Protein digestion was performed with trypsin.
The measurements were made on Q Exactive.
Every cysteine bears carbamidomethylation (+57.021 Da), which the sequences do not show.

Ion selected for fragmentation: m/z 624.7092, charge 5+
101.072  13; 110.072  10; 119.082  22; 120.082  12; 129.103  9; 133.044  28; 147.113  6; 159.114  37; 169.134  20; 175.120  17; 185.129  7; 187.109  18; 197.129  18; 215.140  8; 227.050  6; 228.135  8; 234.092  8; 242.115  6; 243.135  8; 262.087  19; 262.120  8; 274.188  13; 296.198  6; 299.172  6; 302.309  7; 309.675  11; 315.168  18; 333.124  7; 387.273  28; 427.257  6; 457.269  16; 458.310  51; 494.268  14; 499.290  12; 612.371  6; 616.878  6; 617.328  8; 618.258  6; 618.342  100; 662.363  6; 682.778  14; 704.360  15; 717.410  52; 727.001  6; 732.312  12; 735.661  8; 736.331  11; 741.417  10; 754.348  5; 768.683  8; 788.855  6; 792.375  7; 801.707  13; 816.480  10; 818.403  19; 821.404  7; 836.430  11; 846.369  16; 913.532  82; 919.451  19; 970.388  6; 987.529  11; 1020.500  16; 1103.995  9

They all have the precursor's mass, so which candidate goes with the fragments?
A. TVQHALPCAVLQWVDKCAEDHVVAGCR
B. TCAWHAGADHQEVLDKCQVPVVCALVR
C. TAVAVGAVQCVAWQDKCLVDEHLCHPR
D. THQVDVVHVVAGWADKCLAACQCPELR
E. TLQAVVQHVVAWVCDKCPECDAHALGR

B = TCAWHAGADHQEVLDKCQVPVVCALVR.

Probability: 99%
Assignments: 175.120 is y1 | 274.188 is y2 | 387.273 is y3 | 458.310 is y4 | 618.342 is y5 | 309.675 is y5^2 | 717.410 is y6 | 816.480 is y7 | 913.532 is y8 | 457.269 is y8^2 | 262.087 is b2 | 333.124 is b3 | 970.388 is b9 | 618.258 is b11^2 | 682.778 is b12^2 | 732.312 is b13^2 | 788.855 is b14^2 | 846.369 is b15^2 | 1103.995 is b19^2 | 736.331 is b19^3 | 768.683 is b20^3 | 801.707 is b21^3 | 234.092 is a2 | 169.134 is VP-28 internal | 185.129 is AL internal | 197.129 is VP internal | 228.135 is QV internal | 296.198 is VPV internal | 101.072 is immonium Q | 110.072 is immonium H | 133.044 is immonium C(cam)